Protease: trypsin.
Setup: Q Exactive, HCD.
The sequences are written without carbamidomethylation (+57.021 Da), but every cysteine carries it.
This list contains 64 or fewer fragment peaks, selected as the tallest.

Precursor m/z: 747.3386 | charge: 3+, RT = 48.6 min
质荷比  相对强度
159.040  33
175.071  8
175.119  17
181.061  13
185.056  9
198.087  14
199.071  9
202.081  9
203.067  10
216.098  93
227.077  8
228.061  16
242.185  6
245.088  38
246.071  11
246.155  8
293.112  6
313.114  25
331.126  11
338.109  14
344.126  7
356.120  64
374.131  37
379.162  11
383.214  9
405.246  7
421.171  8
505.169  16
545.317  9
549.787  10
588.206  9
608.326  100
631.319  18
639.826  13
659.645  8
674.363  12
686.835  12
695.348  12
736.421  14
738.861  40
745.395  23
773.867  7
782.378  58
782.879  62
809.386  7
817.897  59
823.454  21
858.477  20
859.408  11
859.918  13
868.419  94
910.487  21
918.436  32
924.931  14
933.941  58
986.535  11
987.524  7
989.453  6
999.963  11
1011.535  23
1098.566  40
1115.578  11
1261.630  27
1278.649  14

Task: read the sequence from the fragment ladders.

With a charge of 3+, the precursor at m/z 747.3386 amounts to 2238.994 Da as a neutral molecule.

y ions read from the C-terminal end; the starting point is water plus a proton (19.018):
y1 175.119: +156.101 = R
y2 246.155: +71.036 = A
y3 383.214: +137.059 = H
y5 608.326: +225.112 = a gap that fits P + Q (order open)
y6 736.421: +128.095 = K
y7 823.454: +87.033 = S
y8 910.487: +87.033 = S
y9 1011.535: +101.048 = T
y10 1098.566: +87.031 = S
y11 1261.630: +163.064 = Y
Step from the final y ion to the whole peptide (MH+): 978.37 = an unresolved gap

b ladder, starting at 1.007 for a proton, read from the N-terminus:
b1 159.040: +158.033 = D with the terminal +43.01
b2 246.071: +87.031 = S
b3 374.131: +128.060 = Q
b4 505.169: +131.038 = M

Across the two ladders, b 505.169 to the complement of y 1261.630: 474.21 = an unresolved gap

What the steps support is (carb)-DSQM(474.21 Da)YSTSSK(225.112 Da)HAR; they leave the rest open.

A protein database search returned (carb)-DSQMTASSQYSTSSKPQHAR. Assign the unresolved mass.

- TASSQ: calculated 474.207, observed 474.21
- PQ: calculated 225.111, observed 225.112
The whole peptide comes to 2238.992 Da, against 2238.994 measured.

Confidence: 90%
Peak labels: b1+ (159.040), internal-SS (175.071), y1+ (175.119), internal-SQ-H2O (198.087), internal-SQ (216.098), b2-H2O+ (228.061), b2+ (246.071), y2+ (246.155), b3-H2O+ (356.120), b3+ (374.131), internal-SQY (379.162), y3+ (383.214), b4+ (505.169), y10++ (549.787), b5-H2O+ (588.206), y5+ (608.326), y11++ (631.319), y12-NH3++ (686.835), y12++ (695.348), y6+ (736.421), y13++ (738.861), y14-NH3++ (773.867), y14++ (782.378), y14++ iso1 (782.879), y15-NH3++ (809.386), y15++ (817.897), y7+ (823.454), y16-H2O++ (859.408), y16++ (868.419), y8+ (910.487), y17-H2O++ (924.931), y17++ (933.941), y18-NH3++ (989.453), y9+ (1011.535), y10+ (1098.566), y11+ (1261.630)